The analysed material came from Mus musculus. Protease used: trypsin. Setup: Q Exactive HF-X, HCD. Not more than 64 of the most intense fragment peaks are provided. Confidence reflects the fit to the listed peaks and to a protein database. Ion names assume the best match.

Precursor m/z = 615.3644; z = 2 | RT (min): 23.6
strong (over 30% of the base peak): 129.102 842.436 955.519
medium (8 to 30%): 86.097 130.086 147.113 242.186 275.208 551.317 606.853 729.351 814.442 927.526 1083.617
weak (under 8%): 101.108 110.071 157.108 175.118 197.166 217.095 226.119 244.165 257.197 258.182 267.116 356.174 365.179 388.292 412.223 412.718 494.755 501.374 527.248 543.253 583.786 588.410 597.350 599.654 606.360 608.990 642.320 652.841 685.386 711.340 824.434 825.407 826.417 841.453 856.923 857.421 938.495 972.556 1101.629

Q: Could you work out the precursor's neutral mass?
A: From (m/z − 1.00728) × 2 we get 1228.714 Da.

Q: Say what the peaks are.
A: 147.113 (y1) | 275.208 (y2) | 388.292 (y3) | 501.374 (y4) | 588.410 (y5) | 543.253 (b4) | 642.320 (b5) | 729.351 (b6) | 365.179 (b6^2+) | 842.436 (b7) | 955.519 (b8) | 1083.617 (b9) | 129.102 (y1-H2O) | 130.086 (y1-NH3) | 257.197 (y2-H2O) | 258.182 (y2-NH3) | 711.340 (b6-H2O) | 356.174 (b6-H2O^2+) | 825.407 (b7-NH3) | 412.718 (b7-H2O^2+) | 938.495 (b8-NH3) | 814.442 (a7) | 927.526 (a8) | 606.360 (parent-H2O^2+) | 606.853 (parent-NH3^2+) | 242.186 (int LK) | 86.097 (immonium L/I) | 101.108 (immonium K) | 826.417 (b7-NH3 M+1)

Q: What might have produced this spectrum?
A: REQEVSILKK
Probability correct: 99%
Runners-up: none found

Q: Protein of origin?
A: Myosin-9 (Myh9, Q8VDD5), residues 1165 to 1174.

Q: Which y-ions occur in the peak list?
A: y1, y2, y3, y4 and y5.

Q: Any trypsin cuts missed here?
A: Cleavage was missed after R1 and K9, for a total of 2.